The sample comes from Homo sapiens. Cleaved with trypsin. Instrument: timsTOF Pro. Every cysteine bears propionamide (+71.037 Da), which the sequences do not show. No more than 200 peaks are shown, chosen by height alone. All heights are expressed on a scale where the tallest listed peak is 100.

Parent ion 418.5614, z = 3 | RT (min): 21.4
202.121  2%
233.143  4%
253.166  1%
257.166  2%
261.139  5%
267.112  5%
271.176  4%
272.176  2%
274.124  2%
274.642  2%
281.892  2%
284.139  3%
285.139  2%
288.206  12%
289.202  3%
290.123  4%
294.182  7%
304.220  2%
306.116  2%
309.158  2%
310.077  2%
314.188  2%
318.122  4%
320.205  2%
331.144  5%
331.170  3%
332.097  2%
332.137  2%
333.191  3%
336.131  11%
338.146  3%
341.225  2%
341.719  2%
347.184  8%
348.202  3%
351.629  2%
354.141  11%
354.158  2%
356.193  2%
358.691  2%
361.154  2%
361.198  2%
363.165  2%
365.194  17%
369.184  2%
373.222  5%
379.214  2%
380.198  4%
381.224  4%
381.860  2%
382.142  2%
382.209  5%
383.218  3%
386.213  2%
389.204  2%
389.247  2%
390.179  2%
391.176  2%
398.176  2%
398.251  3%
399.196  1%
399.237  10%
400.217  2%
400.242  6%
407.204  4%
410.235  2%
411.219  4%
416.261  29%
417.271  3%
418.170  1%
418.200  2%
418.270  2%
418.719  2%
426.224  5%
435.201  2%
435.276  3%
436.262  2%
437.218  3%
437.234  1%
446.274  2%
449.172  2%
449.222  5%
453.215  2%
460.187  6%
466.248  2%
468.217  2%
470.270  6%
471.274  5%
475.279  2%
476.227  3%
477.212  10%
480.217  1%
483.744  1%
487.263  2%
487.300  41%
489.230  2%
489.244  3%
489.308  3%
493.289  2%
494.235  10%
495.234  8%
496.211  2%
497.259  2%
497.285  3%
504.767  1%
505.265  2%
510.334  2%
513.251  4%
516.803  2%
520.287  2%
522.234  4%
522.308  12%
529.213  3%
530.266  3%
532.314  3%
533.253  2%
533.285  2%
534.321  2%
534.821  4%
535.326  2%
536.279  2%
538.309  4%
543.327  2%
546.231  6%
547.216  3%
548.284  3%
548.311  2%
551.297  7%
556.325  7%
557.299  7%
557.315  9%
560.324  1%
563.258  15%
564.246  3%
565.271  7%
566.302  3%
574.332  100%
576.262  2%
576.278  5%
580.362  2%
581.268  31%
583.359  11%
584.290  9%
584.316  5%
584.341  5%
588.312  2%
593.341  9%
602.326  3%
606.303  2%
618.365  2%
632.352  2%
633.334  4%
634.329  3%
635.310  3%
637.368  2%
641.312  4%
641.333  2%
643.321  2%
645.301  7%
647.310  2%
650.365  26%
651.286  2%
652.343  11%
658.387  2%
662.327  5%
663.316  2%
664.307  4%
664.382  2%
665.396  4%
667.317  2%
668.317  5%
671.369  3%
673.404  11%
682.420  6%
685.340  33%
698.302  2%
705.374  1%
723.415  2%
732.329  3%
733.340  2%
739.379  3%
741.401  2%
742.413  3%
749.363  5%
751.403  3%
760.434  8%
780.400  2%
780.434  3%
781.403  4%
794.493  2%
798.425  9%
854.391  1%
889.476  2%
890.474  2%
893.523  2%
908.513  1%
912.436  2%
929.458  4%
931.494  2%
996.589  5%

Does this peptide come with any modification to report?
No modification to report.

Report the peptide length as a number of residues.
Residue count: 11.

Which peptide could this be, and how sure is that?
1) NIHESVSAQIR [99%]

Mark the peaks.
- 288.206: y2+
- 416.261: y3+
- 487.300: y4+
- 574.332: y5+
- 673.404: y6+
- 760.434: y7+
- 889.476: y8+
- 365.194: b3+
- 494.235: b4+
- 581.268: b5+
- 483.744: b9++
- 271.176: y2-NH3+
- 398.251: y3-H2O+
- 399.237: y3-NH3+
- 470.270: y4-NH3+
- 556.325: y5-H2O+
- 557.299: y5-NH3+
- 742.413: y7-H2O+
- 504.767: y9-H2O++
- 505.265: y9-NH3++
- 347.184: b3-H2O+
- 476.227: b4-H2O+
- 477.212: b4-NH3+
- 563.258: b5-H2O+
- 564.246: b5-NH3+
- 662.327: b6-H2O+
- 663.316: b6-NH3+
- 749.363: b7-H2O+
- 336.131: internal HES-H2O
- 354.141: internal HES
- 400.217: internal SAQI